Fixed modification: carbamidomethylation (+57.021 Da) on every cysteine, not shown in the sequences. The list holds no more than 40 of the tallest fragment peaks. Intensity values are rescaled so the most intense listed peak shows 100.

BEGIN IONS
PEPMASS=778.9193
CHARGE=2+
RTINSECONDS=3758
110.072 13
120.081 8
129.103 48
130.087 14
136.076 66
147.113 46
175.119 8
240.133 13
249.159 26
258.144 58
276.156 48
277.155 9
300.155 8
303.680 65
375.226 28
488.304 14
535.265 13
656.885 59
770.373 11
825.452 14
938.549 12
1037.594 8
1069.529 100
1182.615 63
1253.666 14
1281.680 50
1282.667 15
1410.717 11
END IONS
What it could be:
- EDQRLQIADLVEK 99%
Modifications: none
Precursor error: +2.2 ppm
Bond coverage: 6 of 12
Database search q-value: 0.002
From protein: Glycine--tRNA ligase beta subunit (glyS, Q8CWY5)
Residues: 332-344
Observed mass: 1555.824 Da
Explained peaks:
y1 147.113
y2 276.156
y3 375.226
y4 488.304
y11²⁺ 656.885
b6 770.373
b9 1069.529
b9²⁺ 535.265
b10 1182.615
b11 1281.680
b12 1410.717
y1-H2O 129.103
y1-NH3 130.087
y2-H2O 258.144
int IAD 300.155

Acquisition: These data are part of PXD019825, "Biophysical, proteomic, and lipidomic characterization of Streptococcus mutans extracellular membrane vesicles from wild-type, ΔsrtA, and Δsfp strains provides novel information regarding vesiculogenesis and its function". The sample was prepared from Streptococcus mutans serotype C. Sample details: material: cytoplasmic membrane; medium: Terleckyj defined medium; genotype: wild type. enzyme=trypsin. Recorded on Q Exactive HF.